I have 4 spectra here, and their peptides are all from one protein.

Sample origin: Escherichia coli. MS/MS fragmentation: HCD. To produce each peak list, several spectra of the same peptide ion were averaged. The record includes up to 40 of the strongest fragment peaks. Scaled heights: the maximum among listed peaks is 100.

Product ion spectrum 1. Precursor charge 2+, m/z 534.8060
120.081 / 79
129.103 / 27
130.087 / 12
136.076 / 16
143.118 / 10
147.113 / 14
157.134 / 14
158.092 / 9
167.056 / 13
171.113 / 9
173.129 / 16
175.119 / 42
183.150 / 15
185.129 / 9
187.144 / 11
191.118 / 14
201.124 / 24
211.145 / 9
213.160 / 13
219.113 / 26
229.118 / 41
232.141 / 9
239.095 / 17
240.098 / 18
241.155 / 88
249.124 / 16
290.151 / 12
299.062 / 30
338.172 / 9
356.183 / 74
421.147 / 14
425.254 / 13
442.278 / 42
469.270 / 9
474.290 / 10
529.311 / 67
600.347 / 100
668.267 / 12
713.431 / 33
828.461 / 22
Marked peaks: 175.119 is y1+ +R, 232.141 is y2+ +G, 442.278 is y4+ +PI, 529.311 is y5+ +S, 600.347 is y6+ +A, 713.431 is y7+ +L, 828.461 is y8+ +D, 241.155 is b2+ +[+27.9949]-VL, 356.183 is b3+ +D, 469.270 is b4+ +L, 158.092 is y1-NH3+, 425.254 is y4-NH3+, 338.172 is b3-H2O+, 213.160 is a2+, 143.118 is internal IG-CO, 157.134 is internal LA-CO, 171.113 is internal IG, 183.150 is internal PI-CO, 185.129 is internal LA, 201.124 is internal LD-CO, 211.145 is internal PI, 229.118 is internal LD
Plausible peptides:
* [+27.9949]-VLDLASPIGR	very strong

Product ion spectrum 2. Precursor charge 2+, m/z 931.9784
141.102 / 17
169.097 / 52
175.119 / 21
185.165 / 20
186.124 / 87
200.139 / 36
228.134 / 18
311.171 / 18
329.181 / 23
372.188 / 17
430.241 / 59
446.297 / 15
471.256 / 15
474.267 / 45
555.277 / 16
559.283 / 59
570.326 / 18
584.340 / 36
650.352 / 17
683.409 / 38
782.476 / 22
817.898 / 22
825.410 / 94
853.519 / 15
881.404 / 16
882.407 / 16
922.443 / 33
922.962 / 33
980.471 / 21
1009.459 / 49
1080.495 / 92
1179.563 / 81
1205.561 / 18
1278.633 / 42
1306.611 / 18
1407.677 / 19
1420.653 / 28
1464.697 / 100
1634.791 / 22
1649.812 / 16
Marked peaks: 175.119 is y1+ +R, 430.241 is y4+ +PAS, 559.283 is y5+ +E, 1009.459 is y9+, 1080.495 is y10+ +A, 1179.563 is y11+ +V, 1278.633 is y12+ +V, 1407.677 is y13+ +E, 1464.697 is y14+ +G, 185.165 is a2+, 141.102 is internal PA-CO, 169.097 is internal PA
Plausible peptides:
* LVK[+58.0055]GEVVASTFDEPASR	very strong

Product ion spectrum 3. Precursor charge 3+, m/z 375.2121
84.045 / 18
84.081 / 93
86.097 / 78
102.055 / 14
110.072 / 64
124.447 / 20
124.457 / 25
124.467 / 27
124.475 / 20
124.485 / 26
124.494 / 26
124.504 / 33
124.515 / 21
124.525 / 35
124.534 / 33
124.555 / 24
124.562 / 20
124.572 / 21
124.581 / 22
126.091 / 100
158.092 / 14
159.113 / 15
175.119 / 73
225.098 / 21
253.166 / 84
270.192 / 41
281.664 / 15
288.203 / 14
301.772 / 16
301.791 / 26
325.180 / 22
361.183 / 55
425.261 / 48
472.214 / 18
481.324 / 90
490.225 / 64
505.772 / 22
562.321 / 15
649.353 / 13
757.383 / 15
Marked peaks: 175.119 is y1+ +R, 361.183 is y3+ +GE, 490.225 is y4+ +E, 757.383 is y6+ +PK[+42.0106], 505.772 is y8++ +RP, 270.192 is b2+ +IR, 158.092 is y1-NH3+, 472.214 is y4-H2O+, 253.166 is b2-NH3+, 562.321 is precursor++, 84.045 is immonium E-H2O, 86.097 is immonium L/I, 102.055 is immonium E, 126.091 is immonium K(ac)-NH3
Plausible peptides:
* IRPPK[+42.0106]EGER	very strong

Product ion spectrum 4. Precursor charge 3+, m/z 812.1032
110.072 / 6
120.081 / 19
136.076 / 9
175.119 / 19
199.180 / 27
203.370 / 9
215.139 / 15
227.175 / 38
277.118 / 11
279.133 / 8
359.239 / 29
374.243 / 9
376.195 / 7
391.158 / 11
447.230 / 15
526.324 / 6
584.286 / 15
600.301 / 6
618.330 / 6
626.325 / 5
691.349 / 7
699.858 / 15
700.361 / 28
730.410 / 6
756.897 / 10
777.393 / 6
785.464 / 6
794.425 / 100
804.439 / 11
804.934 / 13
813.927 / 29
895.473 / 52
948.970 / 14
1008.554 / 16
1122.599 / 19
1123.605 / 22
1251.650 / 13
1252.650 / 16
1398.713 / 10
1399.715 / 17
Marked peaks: 175.119 is y1+ +R, 376.195 is y3+ +NS, 447.230 is y4+ +A, 584.286 is y5+ +H, 794.425 is y7+ +PL, 895.473 is y8+ +T, 1008.554 is y9+ +L, 1122.599 is y10+ +N, 1251.650 is y11+ +E, 626.325 is y11++, 1398.713 is y12+ +F, 699.858 is y12++, 777.393 is y7-NH3+, 691.349 is y12-NH3++, 199.180 is internal IL-CO, 215.139 is internal LT, 227.175 is internal IL, 277.118 is internal FE, 374.243 is internal ILF, 391.158 is internal FEN, 110.072 is immonium H, 120.081 is immonium F, 1123.605 is y10+ iso1, 1252.650 is y11+ iso1, 1399.715 is y12+ iso1
Plausible peptides:
* PENARNKILFENLTPLHANSR	very strong

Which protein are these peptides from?
Transcription termination factor Rho (rho, P0AG30).

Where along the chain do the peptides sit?
IRPPKEGER (101-109), PENARNKILFENLTPLHANSR (124-144), VLDLASPIGR (161-170), LVKGEVVASTFDEPASR (222-238).

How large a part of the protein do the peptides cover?
Residues covered: 57; residues in the protein: 419; coverage: 14%.